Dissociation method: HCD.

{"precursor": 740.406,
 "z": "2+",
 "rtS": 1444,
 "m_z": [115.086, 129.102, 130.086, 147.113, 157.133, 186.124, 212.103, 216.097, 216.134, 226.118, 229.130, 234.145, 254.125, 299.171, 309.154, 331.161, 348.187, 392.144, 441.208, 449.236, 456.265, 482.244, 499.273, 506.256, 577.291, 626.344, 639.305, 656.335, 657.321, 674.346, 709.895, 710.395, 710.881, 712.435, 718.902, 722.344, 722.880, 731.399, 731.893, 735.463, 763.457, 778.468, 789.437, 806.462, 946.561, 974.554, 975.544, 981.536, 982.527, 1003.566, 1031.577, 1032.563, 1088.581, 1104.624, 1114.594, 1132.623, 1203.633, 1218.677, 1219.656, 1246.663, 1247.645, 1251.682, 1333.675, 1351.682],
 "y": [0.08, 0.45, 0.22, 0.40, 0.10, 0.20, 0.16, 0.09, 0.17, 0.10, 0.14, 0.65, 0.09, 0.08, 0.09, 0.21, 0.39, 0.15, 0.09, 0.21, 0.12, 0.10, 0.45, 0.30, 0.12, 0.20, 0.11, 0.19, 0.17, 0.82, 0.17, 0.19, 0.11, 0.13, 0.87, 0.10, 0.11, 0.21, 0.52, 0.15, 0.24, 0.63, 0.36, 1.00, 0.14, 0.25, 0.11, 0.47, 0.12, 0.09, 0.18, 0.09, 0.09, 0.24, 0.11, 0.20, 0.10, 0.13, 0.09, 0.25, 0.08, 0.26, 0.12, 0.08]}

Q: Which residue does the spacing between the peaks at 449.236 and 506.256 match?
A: gap=57.020; residue=glycine (G); residue mass=57.021

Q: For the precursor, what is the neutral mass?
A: It is 1478.797 Da, since (m/z − 1.00728) × 2 gives that value.

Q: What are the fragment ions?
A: 129.10: y1-H2O; 130.09: y1-NH3; 147.11: y1; 212.10: b2-NH3; 216.10: internal-TN; 216.13: y2-H2O; 226.12: internal-PAG; 229.13: b2; 234.15: y2; 331.16: y3-NH3; 348.19: y3; 441.21: internal-PAGTN; 449.24: y4; 482.24: b4-NH3; 499.27: b4; 506.26: y5; 577.29: y6; 626.34: y12++; 656.34: y7-H2O; 657.32: y7-NH3; 674.35: y7; 731.40: prec-H2O++; 731.89: prec-NH3++; 778.47: a7; 789.44: b7-NH3; 806.46: b7; 946.56: a9; 974.55: b9; 981.54: y10; 1031.58: b10; 1104.62: a11; 1132.62: b11; 1218.68: a12; 1246.66: b12; 1251.68: y12

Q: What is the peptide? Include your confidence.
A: AR(cit)NRPPLPAGTNSK
Match probability: 99%

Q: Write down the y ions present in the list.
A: y1, y2, y3, y4, y5, y6, y7, y10 and y12.

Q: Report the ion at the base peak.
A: m/z 806.462 represents b7, namely the first 7 residues (ARNRPPL), charge 1+.